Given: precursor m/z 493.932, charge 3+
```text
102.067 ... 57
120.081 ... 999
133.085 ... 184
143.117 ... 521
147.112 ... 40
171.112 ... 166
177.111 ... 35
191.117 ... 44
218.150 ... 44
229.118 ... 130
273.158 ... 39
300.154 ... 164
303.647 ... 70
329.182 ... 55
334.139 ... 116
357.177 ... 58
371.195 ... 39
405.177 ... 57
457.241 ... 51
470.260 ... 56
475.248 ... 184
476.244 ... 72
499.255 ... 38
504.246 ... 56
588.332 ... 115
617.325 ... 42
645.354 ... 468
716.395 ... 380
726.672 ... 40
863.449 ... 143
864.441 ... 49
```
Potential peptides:
1. AVIDAFFAGLEQAK | 99%
Modified residues: none
Calculated monoisotopic mass: 1478.7769 Da
Intensity explained: 81%
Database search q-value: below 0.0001
From protein: Transaldolase (tal, A0A9R0NVB3)
Location: 175-188
Measured neutral mass: 1478.774 Da
Residues the ladder does not order: A1-V2, I3-A5, E11-Q12
Fragment annotation:
```text
102.067 ... 57 [?]
120.081 ... 999 [imm(F)]
133.085 ... 184 [?]
143.117 ... 521 [a(2)+]
147.112 ... 40 [y(1)+]
171.112 ... 166 [b(2)+]
177.111 ... 35 [?]
191.117 ... 44 [?]
218.150 ... 44 [y(2)+]
229.118 ... 130 [int(ID)]
273.158 ... 39 [?]
300.154 ... 164 [int(IDA)]
303.647 ... 70 [?]
329.182 ... 55 [y(3)-NH3+]
334.139 ... 116 [int(DAF)]
357.177 ... 58 [?]
371.195 ... 39 [?]
405.177 ... 57 [?]
457.241 ... 51 [y(4)-H2O+]
470.260 ... 56 [b(5)+]
475.248 ... 184 [y(4)+]
476.244 ... 72 [?]
499.255 ... 38 [?]
504.246 ... 56 [?]
588.332 ... 115 [y(5)+]
617.325 ... 42 [b(6)+]
645.354 ... 468 [y(6)+]
716.395 ... 380 [y(7)+]
726.672 ... 40 [?]
863.449 ... 143 [y(8)+]
864.441 ... 49 [?]
```

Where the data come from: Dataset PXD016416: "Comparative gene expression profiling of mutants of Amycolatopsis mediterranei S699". Sample: Amycolatopsis mediterranei S699. The sample: material: cells. Proteolysis: trypsin. Tandem mass spectra were obtained on Q Exactive.